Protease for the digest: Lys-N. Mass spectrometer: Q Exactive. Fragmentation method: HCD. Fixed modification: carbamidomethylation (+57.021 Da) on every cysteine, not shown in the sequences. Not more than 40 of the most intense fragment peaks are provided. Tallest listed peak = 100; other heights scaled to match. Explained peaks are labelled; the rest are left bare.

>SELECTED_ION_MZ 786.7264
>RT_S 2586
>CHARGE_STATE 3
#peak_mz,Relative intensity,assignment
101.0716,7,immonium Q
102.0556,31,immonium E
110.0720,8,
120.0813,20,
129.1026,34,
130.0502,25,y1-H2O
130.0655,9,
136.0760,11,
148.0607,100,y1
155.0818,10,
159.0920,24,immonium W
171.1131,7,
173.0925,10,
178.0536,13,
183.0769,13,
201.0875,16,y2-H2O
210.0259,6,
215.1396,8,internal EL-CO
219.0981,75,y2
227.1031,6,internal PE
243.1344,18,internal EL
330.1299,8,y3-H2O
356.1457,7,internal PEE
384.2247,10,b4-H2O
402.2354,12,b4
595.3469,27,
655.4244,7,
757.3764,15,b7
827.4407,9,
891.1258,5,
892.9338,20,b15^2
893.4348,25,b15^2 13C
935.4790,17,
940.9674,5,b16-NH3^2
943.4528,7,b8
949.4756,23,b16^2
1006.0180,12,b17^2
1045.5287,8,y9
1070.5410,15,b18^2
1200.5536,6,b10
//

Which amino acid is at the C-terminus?
E, glutamate.

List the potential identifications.
1) KSVSPEEWQELSNRNILEAE [0.99]

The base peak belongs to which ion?
m/z 148.0607 corresponds to y1, i.e. the last residue (E), charge 1+.